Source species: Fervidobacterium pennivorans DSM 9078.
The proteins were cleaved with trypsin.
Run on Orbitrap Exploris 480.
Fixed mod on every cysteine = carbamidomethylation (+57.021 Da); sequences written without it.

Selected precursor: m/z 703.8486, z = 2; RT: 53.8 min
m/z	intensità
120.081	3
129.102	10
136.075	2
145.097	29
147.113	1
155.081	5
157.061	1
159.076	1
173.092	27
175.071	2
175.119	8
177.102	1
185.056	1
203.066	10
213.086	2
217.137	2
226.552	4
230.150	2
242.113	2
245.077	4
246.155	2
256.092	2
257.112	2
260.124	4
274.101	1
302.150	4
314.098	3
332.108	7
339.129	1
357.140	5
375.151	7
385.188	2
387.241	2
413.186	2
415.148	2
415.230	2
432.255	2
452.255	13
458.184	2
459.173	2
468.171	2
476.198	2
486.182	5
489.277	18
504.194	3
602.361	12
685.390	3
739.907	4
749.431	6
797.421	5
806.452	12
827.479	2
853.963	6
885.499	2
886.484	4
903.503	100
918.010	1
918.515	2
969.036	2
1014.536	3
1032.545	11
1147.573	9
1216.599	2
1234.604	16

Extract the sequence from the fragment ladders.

Precursor at m/z 703.8486 and 2+, hence neutral mass 1405.683 Da.

From the C-terminus, the y series, with water plus one proton (19.018) as its origin:
y1 175.119: +156.101 = R
y2 246.155: +71.036 = A
y4 432.255: +186.100 = a gap that fits S + V (order open)
y5 489.277: +57.022 = G
y6 602.361: +113.084 = L/I
y7 749.431: +147.070 = F
y8 806.452: +57.021 = G
y9 903.503: +97.051 = P
y10 1032.545: +129.042 = E
y11 1147.573: +115.028 = D
y12 1234.604: +87.031 = S
How far from the last y ion to MH+? 172.09 = a gap that fits A + T (order open)

b series, N-terminal residue first, counted from a proton (1.007):
b2 173.092: +172.085 = a gap that fits A + T (order open)
b3 260.124: +87.032 = S
b4 375.151: +115.027 = D
b5 504.194: +129.043 = E

That gives <gap 172.085>SDEPGFLG<gap 186.100>AR; these steps do not settle the rest. Read L as L or I.

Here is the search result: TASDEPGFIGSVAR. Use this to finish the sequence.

172.085 Da is TA, whose residues add up to 172.085.
186.100 Da is SV, whose residues add up to 186.100.
The peptide's calculated mass is 1405.684 Da.

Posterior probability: 99%
Ions assigned: F immonium = 120.08, a_2 = 145.10, b_2-H2O = 155.08, AS internal = 159.08, b_2 = 173.09, SD-CO internal = 175.07, y_1 = 175.12, SD-H2O internal = 185.06, SD internal = 203.07, b_3-H2O = 242.11, DE internal = 245.08, y_2 = 246.16, ASD-H2O internal = 256.09, b_3 = 260.12, ASD internal = 274.10, PGF internal = 302.15, SDE-H2O internal = 314.10, SDE internal = 332.11, b_4-H2O = 357.14, b_4 = 375.15, y_4-NH3 = 415.23, y_4 = 432.26, y_9^2+ = 452.26, a_5 = 476.20, b_5-H2O = 486.18, y_5 = 489.28, b_5 = 504.19, y_6 = 602.36, y_7 = 749.43, y_8 = 806.45, y_9-H2O = 885.50, y_9-NH3 = 886.48, y_9 = 903.50, y_10-H2O = 1014.54, y_10 = 1032.55, y_11 = 1147.57, y_12-H2O = 1216.60, y_12 = 1234.60